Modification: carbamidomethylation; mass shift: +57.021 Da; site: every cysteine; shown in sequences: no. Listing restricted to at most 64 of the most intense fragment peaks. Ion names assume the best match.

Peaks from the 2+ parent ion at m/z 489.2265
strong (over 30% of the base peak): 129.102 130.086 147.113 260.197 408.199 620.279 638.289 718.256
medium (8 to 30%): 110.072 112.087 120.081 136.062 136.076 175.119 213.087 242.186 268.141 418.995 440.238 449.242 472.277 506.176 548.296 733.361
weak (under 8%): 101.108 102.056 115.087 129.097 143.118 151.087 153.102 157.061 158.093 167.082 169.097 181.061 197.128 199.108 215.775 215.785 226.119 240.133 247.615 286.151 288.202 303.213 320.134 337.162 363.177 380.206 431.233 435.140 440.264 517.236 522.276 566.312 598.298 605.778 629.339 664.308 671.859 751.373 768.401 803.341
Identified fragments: -
Sequence: no confident match
Precursor neutral mass: 976.438 Da

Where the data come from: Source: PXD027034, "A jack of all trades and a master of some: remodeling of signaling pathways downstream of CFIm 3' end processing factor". Species: Homo sapiens. Conditions of this sample: material: cultured cells (cell line). Source instrument: Q Exactive HF.